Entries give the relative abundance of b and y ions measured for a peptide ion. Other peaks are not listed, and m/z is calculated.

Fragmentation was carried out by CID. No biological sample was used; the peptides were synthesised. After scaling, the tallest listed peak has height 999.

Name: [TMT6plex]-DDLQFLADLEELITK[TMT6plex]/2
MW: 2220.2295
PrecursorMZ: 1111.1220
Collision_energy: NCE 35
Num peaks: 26
345.197 100 b1
376.276 160 y1
460.224 639 b2
477.323 450 y2
573.308 220 b3
590.407 340 y3
701.367 649 b4
703.492 290 y4
832.534 290 y5
848.435 649 b5
961.519 929 b6
1032.556 549 b7
1074.661 929 y7
1147.583 999 b8
1189.688 480 y8
1260.725 889 y9
1373.809 440 y10
1389.710 270 b10
1518.753 320 b11
1520.877 460 y11
1631.837 370 b12
1648.936 140 y12
1744.921 260 b13
1762.020 320 y13
1845.968 60 b14
1877.047 110 y14

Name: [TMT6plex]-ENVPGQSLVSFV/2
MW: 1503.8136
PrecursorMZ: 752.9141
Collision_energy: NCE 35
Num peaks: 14
265.155 30 y2
352.187 89 y3
451.255 45 y4
473.256 30 b2
564.339 15 y5
572.324 999 b3
651.371 134 y6
669.377 30 b4
854.457 104 b6
933.504 820 y9
941.489 45 b7
1054.573 104 b8
1153.641 253 b9
1240.673 60 b10

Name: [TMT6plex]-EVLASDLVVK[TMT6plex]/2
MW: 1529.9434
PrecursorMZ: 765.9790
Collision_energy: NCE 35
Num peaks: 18
359.213 410 b1
376.276 689 y1
458.281 509 b2
475.344 490 y2
571.365 569 b3
574.413 330 y3
642.402 539 b4
687.497 999 y4
729.434 270 b5
802.524 230 y5
844.461 989 b6
889.556 579 y6
957.545 440 b7
960.593 659 y7
1056.614 579 b8
1073.677 559 y8
1155.682 500 b9
1172.745 380 y9

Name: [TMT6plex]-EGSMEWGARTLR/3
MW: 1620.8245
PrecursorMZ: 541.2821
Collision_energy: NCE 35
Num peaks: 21
175.119 70 y1
288.203 20 y2
337.209 20 y6²⁺
359.213 40 b1
389.251 40 y3
416.234 20 b2
430.248 999 y7²⁺
494.770 20 y8²⁺
503.266 120 b3
560.290 20 y9²⁺
603.806 20 y10²⁺
616.389 30 y5
617.298 90 b9²⁺
632.317 160 y11²⁺
634.307 160 b4
667.822 90 b10²⁺
673.410 20 y6
724.364 290 b11²⁺
763.349 659 b5
859.490 10 y7
949.429 10 b6

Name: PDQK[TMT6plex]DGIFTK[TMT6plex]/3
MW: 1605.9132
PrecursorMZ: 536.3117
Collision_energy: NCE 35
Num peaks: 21
213.087 60 b2
312.700 30 y3²⁺
341.146 120 b3
349.705 210 b4²⁺
376.276 190 y1
407.219 400 b5²⁺
435.730 140 b6²⁺
455.266 10 y6²⁺
477.323 360 y2
492.272 240 b7²⁺
565.806 120 b8²⁺
616.330 50 b9²⁺
624.392 999 y3
633.895 80 y7²⁺
698.403 150 b4
737.476 70 y4
755.438 80 y9²⁺
794.497 200 y5
813.430 30 b5
870.452 10 b6
909.524 20 y6

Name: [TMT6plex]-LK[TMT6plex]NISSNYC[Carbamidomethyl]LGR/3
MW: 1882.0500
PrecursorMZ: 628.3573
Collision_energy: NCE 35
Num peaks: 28
232.140 22 y2
253.131 11 y4²⁺
343.254 143 b1
345.224 66 y3
350.760 263 b2²⁺
407.781 999 b3²⁺
464.323 988 b4²⁺
505.255 121 y4
507.839 472 b5²⁺
551.355 285 b6²⁺
592.280 77 y10²⁺
608.377 900 b7²⁺
668.318 198 y5
689.908 593 b8²⁺
700.512 44 b2
769.924 900 b9²⁺
770.909 494 y11²⁺
782.361 176 y6
814.555 44 b3
826.466 340 b10²⁺
854.976 680 b11²⁺
869.393 362 y7
927.639 33 b4
956.425 834 y8
1014.671 22 b5
1069.510 88 y9
1101.703 11 b6
1183.552 121 y10

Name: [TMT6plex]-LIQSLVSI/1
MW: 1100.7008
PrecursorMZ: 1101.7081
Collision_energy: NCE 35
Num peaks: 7
343.254 128 b1
456.338 276 b2
584.397 383 b3
671.429 446 b4
784.513 872 b5
883.581 999 b6
970.613 255 b7